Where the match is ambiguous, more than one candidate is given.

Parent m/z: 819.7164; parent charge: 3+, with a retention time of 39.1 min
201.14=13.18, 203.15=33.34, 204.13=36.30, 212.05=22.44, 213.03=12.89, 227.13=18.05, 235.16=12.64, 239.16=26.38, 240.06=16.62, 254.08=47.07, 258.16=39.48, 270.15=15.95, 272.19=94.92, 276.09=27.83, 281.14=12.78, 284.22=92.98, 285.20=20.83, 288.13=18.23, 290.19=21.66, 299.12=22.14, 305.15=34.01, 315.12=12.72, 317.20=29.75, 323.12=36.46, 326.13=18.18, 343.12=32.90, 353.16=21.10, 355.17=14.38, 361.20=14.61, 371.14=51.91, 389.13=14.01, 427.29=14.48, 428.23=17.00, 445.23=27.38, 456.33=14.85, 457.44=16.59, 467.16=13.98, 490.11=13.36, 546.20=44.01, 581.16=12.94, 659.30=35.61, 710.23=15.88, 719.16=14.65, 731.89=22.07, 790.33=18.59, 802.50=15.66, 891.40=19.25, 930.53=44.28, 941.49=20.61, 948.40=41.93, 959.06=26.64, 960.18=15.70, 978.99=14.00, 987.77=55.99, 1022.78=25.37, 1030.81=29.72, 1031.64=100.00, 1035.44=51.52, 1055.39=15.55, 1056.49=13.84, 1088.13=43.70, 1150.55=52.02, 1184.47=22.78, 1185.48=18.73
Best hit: GIILSGGPNSVYDENSFRC[Carbamidomethyl]DEK - almost certain
PTMs: carbamidomethylation on C19
Elemental formula: C104H161N29O38S
Monoisotopic mass: 2456.1278 Da
Mass error: -0.2 ppm
Explained intensity: 23%
Cleavages seen: 11 of 21
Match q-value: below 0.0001
Protein's organism: Bacillus subtilis
What each peak is:
y(2)+ +EK 276.09
y(7)+ 941.49
y(8)+ +N 1055.39
y(9)+ +E 1184.47
y(11)++ +YD 731.89
y(15)++ 930.53
y(16)++ +G 959.06
y(17)++ +G 987.77
y(18)++ +S 1030.81
b(3)+ +GII 284.22
b(16)++ 802.50
a(5)+ 456.33
y(9)+ 13C 1185.48

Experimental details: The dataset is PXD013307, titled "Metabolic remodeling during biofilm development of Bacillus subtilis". The sample analysed here came from Bacillus subtilis subsp. subtilis NCIB 3610 = ATCC 6051 = DSM 10. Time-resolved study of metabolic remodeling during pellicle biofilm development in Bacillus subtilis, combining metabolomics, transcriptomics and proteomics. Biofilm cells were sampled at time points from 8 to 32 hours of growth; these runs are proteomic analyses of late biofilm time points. Sample details: strain: NCIB 3610; material: pellicle biofilm cells; time: 28 h. Proteolysis: trypsin. The experiment used HCD for fragmentation. Low-resolution MS/MS; allow 0.5 m/z on fragment masses.